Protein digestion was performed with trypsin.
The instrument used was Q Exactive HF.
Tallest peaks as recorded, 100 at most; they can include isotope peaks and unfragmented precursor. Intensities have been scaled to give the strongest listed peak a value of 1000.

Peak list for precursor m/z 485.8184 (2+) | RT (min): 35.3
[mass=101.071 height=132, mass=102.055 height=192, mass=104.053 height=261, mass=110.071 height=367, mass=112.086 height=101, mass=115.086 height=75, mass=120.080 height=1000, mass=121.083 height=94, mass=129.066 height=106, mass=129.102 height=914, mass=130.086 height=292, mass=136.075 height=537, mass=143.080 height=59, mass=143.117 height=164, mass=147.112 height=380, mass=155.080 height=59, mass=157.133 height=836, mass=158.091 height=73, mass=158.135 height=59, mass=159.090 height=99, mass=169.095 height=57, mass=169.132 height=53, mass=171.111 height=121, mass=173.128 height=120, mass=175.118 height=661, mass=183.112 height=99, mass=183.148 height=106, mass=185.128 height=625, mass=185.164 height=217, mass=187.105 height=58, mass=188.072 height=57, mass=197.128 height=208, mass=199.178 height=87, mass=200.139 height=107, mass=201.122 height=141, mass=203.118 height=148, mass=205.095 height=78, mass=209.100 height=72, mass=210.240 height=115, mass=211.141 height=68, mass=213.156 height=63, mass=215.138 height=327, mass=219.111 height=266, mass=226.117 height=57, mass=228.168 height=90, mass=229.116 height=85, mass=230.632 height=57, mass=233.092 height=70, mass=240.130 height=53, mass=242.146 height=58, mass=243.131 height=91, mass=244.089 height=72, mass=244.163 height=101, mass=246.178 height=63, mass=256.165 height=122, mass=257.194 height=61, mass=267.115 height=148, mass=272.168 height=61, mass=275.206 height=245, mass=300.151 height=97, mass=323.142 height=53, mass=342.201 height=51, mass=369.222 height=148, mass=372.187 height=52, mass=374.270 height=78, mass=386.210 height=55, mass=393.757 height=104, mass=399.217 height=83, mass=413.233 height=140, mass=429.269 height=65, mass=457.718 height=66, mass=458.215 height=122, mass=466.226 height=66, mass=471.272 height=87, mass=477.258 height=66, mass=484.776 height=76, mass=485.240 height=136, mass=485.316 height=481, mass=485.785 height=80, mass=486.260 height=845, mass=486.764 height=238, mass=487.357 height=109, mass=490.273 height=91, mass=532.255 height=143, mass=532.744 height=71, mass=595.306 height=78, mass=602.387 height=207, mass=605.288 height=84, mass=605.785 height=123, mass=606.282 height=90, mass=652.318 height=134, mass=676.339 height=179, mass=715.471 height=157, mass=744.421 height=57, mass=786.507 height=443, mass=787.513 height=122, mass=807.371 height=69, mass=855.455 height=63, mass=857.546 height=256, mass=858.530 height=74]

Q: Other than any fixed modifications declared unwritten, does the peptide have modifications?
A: No modifications to list.

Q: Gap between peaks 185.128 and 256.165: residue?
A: Observed 71.037, residue mass 71.037, matched to alanine (A).

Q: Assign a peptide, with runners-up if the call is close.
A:
- LAALDLVKK | confident, 99%

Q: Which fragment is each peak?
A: y1-H2O 129.10 | y1-NH3 130.09 | y1 147.11 | a2 157.13 | a2 isotope 158.14 | b2 185.13 | a3 228.17 | b3 256.17 | y2-H2O 257.19 | y2 275.21 | int ALD 300.15 | int LDL 342.20 | y3 374.27 | y7++ 393.76 | y8++ 429.27 | y5 602.39 | y6 715.47 | y7 786.51 | y7 isotope 787.51 | y8 857.55

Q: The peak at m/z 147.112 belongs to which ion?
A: The signal at m/z 147.112 is annotated y1: the last residue (K), charge 1+.

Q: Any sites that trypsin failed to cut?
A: The chain stayed uncut after K8, which makes 1.

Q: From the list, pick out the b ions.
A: b2 and b3.

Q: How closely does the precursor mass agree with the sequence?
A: Expected m/z 485.8184; deviation 0.0 ppm.